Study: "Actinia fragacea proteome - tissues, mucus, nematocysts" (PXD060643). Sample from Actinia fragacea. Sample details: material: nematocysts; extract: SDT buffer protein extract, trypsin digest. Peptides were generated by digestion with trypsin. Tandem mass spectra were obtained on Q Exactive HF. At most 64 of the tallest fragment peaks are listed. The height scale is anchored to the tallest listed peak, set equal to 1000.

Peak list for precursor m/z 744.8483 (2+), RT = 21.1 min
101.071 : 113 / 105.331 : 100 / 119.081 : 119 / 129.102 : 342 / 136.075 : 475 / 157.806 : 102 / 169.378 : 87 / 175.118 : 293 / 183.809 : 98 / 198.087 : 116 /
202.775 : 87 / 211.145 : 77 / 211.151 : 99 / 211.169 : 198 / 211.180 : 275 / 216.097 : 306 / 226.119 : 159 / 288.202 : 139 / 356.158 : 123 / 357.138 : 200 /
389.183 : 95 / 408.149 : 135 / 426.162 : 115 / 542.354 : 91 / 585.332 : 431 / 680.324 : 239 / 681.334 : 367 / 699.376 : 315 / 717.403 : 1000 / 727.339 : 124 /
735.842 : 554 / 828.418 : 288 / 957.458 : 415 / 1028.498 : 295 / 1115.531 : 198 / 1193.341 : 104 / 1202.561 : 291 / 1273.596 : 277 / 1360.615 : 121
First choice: QSASSAEENPEAIR, probability 99%
Modifications: none
Elemental formula: C59H97N19O26
Monoisotopic mass: 1487.6852 Da
Share of listed intensity explained: 49%
Cleavages seen: 10 of 13
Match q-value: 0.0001
Source protein: Protein DDI1 homolog 2-like (LOC116305976, A0A6P8IXM7)
Position in protein: 114-127
Precursor neutral mass: 1487.682 Da
Ions assigned: a1 (101.071), y1 (175.118), b2-H2O (198.087), b2 (216.097), y2 (288.202), b4-H2O (356.158), b4-NH3 (357.138), y5 (585.332), y6 (699.376), precursor-H2O^2+ (735.842), y7 (828.418), y8 (957.458), y9 (1028.498), y10 (1115.531), y11 (1202.561), y12 (1273.596)